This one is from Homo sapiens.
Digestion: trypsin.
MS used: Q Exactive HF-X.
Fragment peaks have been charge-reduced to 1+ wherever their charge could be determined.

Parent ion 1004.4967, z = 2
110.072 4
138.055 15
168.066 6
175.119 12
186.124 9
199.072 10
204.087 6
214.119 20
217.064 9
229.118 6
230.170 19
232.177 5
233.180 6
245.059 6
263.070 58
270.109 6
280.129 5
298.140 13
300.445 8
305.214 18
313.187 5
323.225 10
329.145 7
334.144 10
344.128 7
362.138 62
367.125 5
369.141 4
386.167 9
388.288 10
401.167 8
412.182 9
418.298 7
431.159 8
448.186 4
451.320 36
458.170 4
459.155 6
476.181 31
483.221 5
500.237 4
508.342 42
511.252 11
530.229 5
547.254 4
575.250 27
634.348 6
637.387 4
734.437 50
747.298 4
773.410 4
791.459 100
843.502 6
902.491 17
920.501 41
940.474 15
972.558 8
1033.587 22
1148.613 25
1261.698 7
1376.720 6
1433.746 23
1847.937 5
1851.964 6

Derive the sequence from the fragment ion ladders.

With a charge of 2+, the precursor at m/z 1004.4967 amounts to 2006.979 Da as a neutral molecule.

From the C-terminus, the y series, with water plus one proton (19.018) as its origin:
y1 451.320: +432.302 = K(+304.21)
y2 508.342: +57.022 = G
y3 637.387: +129.045 = E
y4 734.437: +97.050 = P
y5 791.459: +57.022 = G
y6 920.501: +129.042 = E
y7 1033.587: +113.086 = L/I
y8 1148.613: +115.026 = D
y9 1261.698: +113.085 = L/I
y10 1376.720: +115.022 = D
y11 1433.746: +57.026 = G
MH+ - last y ion: 574.24 = a gap that this step does not resolve

b series | from N-terminus | start H+ (1.007):
b2 263.070: +262.063 = a gap that fits D + M(+15.99), or M + M (order open)
b3 362.138: +99.068 = V
b4 476.181: +114.043 = N
b5 575.250: +99.069 = V
b7 747.298: +172.048 = a gap that fits D + G (order open)

Together the steps give [262.063 Da]VNVGDLDLEGPEGK(tmtpro), with each open stretch written as its mass. L stands for leucine or isoleucine, which have the same mass.

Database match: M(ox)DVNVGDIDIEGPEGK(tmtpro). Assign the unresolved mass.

The gap of 262.063 is M(ox)D, calculated 262.062.
The whole peptide comes to 2006.979 Da, against 2006.979 measured.

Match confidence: 99%
Fragment assignments:
791.46	y5
362.14	b3
263.07	b2
734.44	y4
508.34	y2
920.50	y6
451.32	y1
476.18	b4
575.25	b5
1148.61	y8
1433.75	y11
1033.59	y7
214.12	internal VN
305.21	cleaved tag
902.49	y6-18
298.14	b3-64
511.25	b5-64
334.14	a3
199.07	b2-64
186.12	internal VN-28
386.17	internal NVGD
412.18	b4-64
401.17	internal GDID
329.15	internal DVN
344.13	b3-18
1261.70	y9
1376.72	y10
229.12	internal DI
459.16	b4-17
245.06	b2-18
313.19	internal VNV
547.25	a5
747.30	b7
448.19	a4
637.39	y3
458.17	b4-18